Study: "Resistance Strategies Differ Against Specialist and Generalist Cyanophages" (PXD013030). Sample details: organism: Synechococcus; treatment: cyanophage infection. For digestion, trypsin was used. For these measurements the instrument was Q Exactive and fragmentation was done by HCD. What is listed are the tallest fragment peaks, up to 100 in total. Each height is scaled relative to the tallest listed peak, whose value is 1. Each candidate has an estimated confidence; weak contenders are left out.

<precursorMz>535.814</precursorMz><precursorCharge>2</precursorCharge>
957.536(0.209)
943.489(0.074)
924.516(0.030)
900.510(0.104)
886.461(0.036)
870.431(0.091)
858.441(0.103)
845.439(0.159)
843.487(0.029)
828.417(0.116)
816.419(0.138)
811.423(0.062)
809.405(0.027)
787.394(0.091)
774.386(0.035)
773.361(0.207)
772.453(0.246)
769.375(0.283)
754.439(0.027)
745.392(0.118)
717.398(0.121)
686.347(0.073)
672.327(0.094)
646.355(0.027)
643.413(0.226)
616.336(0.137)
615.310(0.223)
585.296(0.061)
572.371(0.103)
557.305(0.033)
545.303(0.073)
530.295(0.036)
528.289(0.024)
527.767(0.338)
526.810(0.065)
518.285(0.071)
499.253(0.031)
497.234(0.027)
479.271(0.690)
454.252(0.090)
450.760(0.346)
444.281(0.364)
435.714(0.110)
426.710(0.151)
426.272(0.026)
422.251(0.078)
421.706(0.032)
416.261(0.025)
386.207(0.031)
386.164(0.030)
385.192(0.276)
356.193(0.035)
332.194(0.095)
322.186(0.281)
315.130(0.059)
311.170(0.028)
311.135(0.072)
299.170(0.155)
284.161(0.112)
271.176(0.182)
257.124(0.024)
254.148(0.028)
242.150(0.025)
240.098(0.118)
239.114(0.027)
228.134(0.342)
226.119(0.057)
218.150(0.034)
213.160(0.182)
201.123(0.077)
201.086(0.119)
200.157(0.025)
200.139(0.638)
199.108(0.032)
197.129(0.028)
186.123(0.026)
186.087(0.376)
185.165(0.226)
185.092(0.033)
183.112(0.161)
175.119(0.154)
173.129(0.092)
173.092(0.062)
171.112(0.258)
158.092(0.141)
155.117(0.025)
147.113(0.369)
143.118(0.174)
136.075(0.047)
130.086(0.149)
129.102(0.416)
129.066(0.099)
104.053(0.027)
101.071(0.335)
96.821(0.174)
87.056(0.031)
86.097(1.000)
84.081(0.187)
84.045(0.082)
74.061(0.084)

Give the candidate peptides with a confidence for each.
1. LGGAEAKPSLK (confident, 99%)

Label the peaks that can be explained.
y_1 (147.113); y_4 (444.281); y_5 (572.371); y_6 (643.413); y_7 (772.453); y_8 (843.487); y_8(2+) (422.251); y_9 (900.510); y_9(2+) (450.760); y_10 (957.536); y_10(2+) (479.271); b_2 (171.112); b_3 (228.134); b_4 (299.170); b_6 (499.253); b_9 (811.423); b_10 (924.516); y_1-18 (129.102); y_1-17 (130.086); y_4-18 (426.272); y_7-18 (754.439); b_10-17(2+) (454.252); a_2 (143.118); a_3 (200.139); a_4 (271.176); parent-18(2+) (526.810); internal GA-28 (101.071); internal GA (129.066); internal AE-28 (173.092); internal SL-28 (173.129); internal SL-18 (183.112); internal PS (185.092); internal GGA (186.087); internal AE (201.086); internal SL (201.123); internal GGAE (315.130); imm(E-18) (84.045); imm(K-17) (84.081); imm(L/I) (86.097)

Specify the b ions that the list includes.
b2, b3, b4, b6, b9 and b10.

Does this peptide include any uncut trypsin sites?
No.

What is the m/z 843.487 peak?
m/z 843.487 is due to y_8, that is, the last 8 residues (AEAKPSLK), charge 1+.

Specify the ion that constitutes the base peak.
What appears at m/z 86.097 is imm(L/I), namely the immonium ion of leucine or isoleucine.